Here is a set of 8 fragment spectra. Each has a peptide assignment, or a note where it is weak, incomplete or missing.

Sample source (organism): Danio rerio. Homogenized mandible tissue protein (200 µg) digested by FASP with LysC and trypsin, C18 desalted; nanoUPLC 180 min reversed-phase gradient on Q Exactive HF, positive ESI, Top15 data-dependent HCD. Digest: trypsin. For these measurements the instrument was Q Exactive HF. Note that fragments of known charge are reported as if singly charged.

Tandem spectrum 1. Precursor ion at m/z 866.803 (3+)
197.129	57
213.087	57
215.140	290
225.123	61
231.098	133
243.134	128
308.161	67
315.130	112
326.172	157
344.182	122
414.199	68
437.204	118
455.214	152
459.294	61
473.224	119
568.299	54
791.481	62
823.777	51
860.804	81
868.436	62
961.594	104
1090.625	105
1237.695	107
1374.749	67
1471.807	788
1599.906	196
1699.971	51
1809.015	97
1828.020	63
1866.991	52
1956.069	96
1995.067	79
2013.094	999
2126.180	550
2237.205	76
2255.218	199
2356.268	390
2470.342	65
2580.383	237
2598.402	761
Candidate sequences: no peptide assigned

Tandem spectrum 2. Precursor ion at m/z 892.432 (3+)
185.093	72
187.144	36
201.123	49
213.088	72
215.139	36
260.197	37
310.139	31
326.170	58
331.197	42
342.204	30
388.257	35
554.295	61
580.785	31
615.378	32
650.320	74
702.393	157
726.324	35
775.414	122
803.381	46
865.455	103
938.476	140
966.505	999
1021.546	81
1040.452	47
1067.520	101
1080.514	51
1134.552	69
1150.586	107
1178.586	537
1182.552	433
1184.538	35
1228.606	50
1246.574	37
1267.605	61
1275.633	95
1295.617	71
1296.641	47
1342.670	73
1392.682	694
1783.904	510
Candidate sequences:
#1 RGFEVLYM(+57.02)TEPIDEYC(+57.02)VQQLK, 40%
#2 RGFEVLYMTE(+57.02)PIDEYC(+57.02)VQQLK, 30%
Same sequence; the site is what is uncertain.
Annotation, taking the likeliest candidate:
185.093	72	?
187.144	36	?
201.123	49	?
213.088	72	?
215.139	36	?
260.197	37	y2
310.139	31	?
326.170	58	internal PID
331.197	42	?
342.204	30	internal EVL
388.257	35	y3
554.295	61	?
580.785	31	?
615.378	32	y5
650.320	74	?
702.393	157	b6
726.324	35	?
775.414	122	y6
803.381	46	y13-NH3^2
865.455	103	b7
938.476	140	y7
966.505	999	?
1021.546	81	?
1040.452	47	?
1067.520	101	y8
1080.514	51	?
1134.552	69	?
1150.586	107	?
1178.586	537	?
1182.552	433	y9
1184.538	35	?
1228.606	50	?
1246.574	37	?
1267.605	61	?
1275.633	95	?
1295.617	71	y10
1296.641	47	?
1342.670	73	?
1392.682	694	y11
1783.904	510	?

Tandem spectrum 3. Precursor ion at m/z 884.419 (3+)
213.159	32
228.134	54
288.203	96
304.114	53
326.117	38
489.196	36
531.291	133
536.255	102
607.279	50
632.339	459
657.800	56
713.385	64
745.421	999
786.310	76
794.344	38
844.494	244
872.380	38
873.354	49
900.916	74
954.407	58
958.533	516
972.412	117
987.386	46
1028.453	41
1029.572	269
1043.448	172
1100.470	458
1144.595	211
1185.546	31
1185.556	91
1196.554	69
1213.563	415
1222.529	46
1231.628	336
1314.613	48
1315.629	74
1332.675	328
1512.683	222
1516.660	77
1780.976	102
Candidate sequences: unknown

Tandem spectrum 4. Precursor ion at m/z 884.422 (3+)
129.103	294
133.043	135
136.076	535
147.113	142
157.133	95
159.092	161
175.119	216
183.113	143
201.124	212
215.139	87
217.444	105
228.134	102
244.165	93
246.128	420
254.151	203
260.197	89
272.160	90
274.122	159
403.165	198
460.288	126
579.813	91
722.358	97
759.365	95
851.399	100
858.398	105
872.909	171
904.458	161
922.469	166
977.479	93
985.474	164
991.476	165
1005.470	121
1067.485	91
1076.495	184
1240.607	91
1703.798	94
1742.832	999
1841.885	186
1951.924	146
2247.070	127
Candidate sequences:
#1 C(+57.02)IELMGDGC(+57.02)LNN(+0.98)EHFEELGGILK selected as M+2, 25%
#2 C(+57.02)IELMGDGC(+57.02)LNNEHFEELGGILK selected as M+3, 25%
#3 C(+57.02)IELMGDGC(+57.02)LN(+0.98)NEHFEELGGILK selected as M+2, 20%
Either deamidation, or the instrument picked a heavier isotope.
Annotation, taking the likeliest candidate:
129.103	294	y1-H2O
133.043	135	a1
136.076	535	?
147.113	142	y1
157.133	95	?
159.092	161	?
175.119	216	?
183.113	143	?
201.124	212	?
215.139	87	?
217.444	105	?
228.134	102	internal LGG
244.165	93	y5^2
246.128	420	a2
254.151	203	?
260.197	89	y2
272.160	90	?
274.122	159	b2
403.165	198	b3
460.288	126	?
579.813	91	?
722.358	97	?
759.365	95	?
851.399	100	?
858.398	105	?
872.909	171	?
904.458	161	?
922.469	166	?
977.479	93	?
985.474	164	?
991.476	165	?
1005.470	121	?
1067.485	91	y19^2
1076.495	184	?
1240.607	91	?
1703.798	94	?
1742.832	999	?
1841.885	186	?
1951.924	146	?
2247.070	127	y20

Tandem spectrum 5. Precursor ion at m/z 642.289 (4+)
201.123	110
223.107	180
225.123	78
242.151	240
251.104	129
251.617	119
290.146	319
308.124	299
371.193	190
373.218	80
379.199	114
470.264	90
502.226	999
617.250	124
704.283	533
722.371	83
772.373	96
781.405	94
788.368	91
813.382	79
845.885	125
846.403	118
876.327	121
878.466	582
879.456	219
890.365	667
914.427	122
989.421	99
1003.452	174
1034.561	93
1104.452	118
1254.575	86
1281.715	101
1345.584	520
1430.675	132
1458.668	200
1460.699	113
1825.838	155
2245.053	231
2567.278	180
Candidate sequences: unassigned

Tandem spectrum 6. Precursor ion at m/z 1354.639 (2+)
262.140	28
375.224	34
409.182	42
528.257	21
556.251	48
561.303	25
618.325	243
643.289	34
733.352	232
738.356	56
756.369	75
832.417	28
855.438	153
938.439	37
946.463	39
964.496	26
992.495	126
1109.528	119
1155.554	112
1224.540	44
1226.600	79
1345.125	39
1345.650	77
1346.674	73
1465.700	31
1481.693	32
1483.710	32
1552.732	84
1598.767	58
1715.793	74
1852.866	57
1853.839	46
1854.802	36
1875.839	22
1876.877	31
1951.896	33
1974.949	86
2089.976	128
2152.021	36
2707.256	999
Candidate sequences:
#1 AEAHFSLVHYAGTVDYNVN(+0.98)GWLDK selected as M+1, 90%
Annotation:
262.140	28	y2
375.224	34	y3
409.182	42	b4
528.257	21	a5
556.251	48	b5
561.303	25	y4
618.325	243	y5
643.289	34	b6
733.352	232	y6
738.356	56	b7-H2O
756.369	75	b7
832.417	28	y7
855.438	153	b8
938.439	37	b17^2
946.463	39	y8
964.496	26	a9
992.495	126	b9
1109.528	119	y9
1155.554	112	b10
1224.540	44	y10
1226.600	79	b11
1345.125	39	parent-H2O^2
1345.650	77	?
1346.674	73	?
1465.700	31	?
1481.693	32	y13
1483.710	32	?
1552.732	84	y14
1598.767	58	b15
1715.793	74	y15
1852.866	57	y16
1853.839	46	?
1854.802	36	?
1875.839	22	?
1876.877	31	?
1951.896	33	y17
1974.949	86	b18
2089.976	128	b19
2152.021	36	y19
2707.256	999	?

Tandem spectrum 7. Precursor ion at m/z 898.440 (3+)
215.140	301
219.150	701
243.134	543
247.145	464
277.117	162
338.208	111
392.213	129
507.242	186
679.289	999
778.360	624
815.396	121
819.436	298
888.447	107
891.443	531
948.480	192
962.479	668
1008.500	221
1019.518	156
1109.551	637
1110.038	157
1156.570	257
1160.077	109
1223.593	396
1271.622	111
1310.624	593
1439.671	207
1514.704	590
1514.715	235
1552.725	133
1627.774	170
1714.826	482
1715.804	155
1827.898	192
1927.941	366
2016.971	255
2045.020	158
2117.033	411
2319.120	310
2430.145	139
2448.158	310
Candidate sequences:
#1 AWFNSHRELLESNFALVGDDGTSK, 90%
Annotation:
215.140	301	internal EL-CO
219.150	701	?
243.134	543	internal EL
247.145	464	?
277.117	162	?
338.208	111	?
392.213	129	y4
507.242	186	y5
679.289	999	y7
778.360	624	y8
815.396	121	?
819.436	298	?
888.447	107	?
891.443	531	y9
948.480	192	?
962.479	668	y10
1008.500	221	?
1019.518	156	?
1109.551	637	y11
1110.038	157	?
1156.570	257	?
1160.077	109	?
1223.593	396	y12
1271.622	111	?
1310.624	593	y13
1439.671	207	y14
1514.704	590	?
1514.715	235	?
1552.725	133	?
1627.774	170	?
1714.826	482	?
1715.804	155	?
1827.898	192	?
1927.941	366	?
2016.971	255	?
2045.020	158	?
2117.033	411	?
2319.120	310	?
2430.145	139	?
2448.158	310	?

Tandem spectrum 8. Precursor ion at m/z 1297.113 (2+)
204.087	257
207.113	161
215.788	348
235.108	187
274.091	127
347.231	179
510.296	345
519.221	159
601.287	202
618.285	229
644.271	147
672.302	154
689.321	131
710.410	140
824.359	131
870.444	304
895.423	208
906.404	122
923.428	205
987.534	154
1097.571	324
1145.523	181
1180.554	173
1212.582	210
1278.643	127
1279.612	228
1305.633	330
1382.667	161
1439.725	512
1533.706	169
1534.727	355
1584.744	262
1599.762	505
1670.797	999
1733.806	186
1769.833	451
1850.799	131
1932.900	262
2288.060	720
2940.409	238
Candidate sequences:
#1 AYDPTYFTVDC(+57.02)AEAGQGDISIGIK selected as M+2, 50%
Annotation:
204.087	257	?
207.113	161	a2
215.788	348	?
235.108	187	b2
274.091	127	?
347.231	179	?
510.296	345	?
519.221	159	?
601.287	202	?
618.285	229	?
644.271	147	?
672.302	154	?
689.321	131	?
710.410	140	?
824.359	131	?
870.444	304	?
895.423	208	?
906.404	122	?
923.428	205	?
987.534	154	y10
1097.571	324	?
1145.523	181	?
1180.554	173	?
1212.582	210	?
1278.643	127	?
1279.612	228	?
1305.633	330	?
1382.667	161	?
1439.725	512	?
1533.706	169	y15
1534.727	355	?
1584.744	262	?
1599.762	505	?
1670.797	999	?
1733.806	186	y17
1769.833	451	?
1850.799	131	?
1932.900	262	?
2288.060	720	?
2940.409	238	?